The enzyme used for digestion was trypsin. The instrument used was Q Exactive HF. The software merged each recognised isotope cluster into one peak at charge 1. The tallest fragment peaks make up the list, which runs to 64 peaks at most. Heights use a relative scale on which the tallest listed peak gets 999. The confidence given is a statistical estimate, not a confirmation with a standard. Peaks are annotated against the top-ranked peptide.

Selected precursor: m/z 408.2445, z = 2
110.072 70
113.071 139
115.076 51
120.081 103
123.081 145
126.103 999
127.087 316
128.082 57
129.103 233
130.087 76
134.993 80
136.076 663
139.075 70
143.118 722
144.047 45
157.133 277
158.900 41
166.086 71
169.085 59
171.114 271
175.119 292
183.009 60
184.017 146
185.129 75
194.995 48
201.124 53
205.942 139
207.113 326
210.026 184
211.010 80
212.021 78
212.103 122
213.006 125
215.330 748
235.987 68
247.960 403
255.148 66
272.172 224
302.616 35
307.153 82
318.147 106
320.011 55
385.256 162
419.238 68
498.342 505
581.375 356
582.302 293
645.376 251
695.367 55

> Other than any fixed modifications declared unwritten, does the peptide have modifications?
Yes. Present: oxidation on M3.

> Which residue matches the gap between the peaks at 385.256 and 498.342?
gap=113.086; residue=leucine or isoleucine (L/I); residue mass=113.084

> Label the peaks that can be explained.
m/z 143.118: a2
m/z 171.114: b2
m/z 175.119: y1
m/z 255.148: y2-NH3
m/z 272.172: y2
m/z 318.147: b3
m/z 385.256: y3
m/z 498.342: y4
m/z 581.375: y5-CH4SO
m/z 645.376: y5

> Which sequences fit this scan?
AVM[+15.9949]LLPR
Chance of being right: 99%
Competing matches: none close